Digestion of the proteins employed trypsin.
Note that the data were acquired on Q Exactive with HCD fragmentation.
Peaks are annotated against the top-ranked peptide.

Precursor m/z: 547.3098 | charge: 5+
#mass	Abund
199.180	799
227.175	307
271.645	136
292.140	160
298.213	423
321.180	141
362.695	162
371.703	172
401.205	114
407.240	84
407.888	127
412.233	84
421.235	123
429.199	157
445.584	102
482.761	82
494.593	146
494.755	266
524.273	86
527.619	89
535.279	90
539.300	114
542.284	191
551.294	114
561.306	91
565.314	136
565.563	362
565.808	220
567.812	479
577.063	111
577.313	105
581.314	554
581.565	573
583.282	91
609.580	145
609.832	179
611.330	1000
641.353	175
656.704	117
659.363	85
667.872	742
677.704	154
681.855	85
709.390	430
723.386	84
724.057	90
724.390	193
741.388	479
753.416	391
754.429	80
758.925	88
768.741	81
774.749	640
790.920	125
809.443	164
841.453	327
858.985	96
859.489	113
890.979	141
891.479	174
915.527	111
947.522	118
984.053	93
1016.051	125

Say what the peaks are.
int(LL-28) = 199.180, int(LL) = 227.175, int(PGH) = 292.140, b3 = 298.213, y10^3 = 407.888, int(PGHH) = 429.199, y11^3 = 445.584, y7^2 = 482.761, y12^3 = 494.593, y13^3 = 527.619, y8^2 = 539.300, int(PGHHL) = 542.284, y14^3 = 561.306, y9^2 = 567.812, y10^2 = 611.330, int(PGHHLV) = 641.353, y5-17 = 659.363, y11^2 = 667.872, y17^3 = 677.704, y12-64^2 = 709.390, y18^3 = 723.386, y12^2 = 741.388, y13-64^2 = 758.925, y20^3 = 774.749, y13^2 = 790.920, y14-64^2 = 809.443, y14^2 = 841.453, y15-64^2 = 858.985, y15-64^2 isotope = 859.489, y15^2 = 890.979, y15^2 isotope = 891.479, y16-64^2 = 915.527, y16^2 = 947.522, y17-64^2 = 984.053, y17^2 = 1016.051

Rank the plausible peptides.
ALLLPGHHLVTVM(+15.99)LSGIKC(+57.02)PTFRR (confident)

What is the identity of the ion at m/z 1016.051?
That's y17^2 at m/z 1016.051, in other words the last 17 residues (HLVTVMLSGIKCPTFRR), charge 2+.

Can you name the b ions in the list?
b3.

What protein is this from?
Staphylococcal nuclease domain-containing protein 1 (Snd1, Q78PY7), residues 210 to 233.

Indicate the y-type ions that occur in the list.
y7, y8, y9, y10, y11, y12, y13, y14, y15, y16, y17, y18 and y20.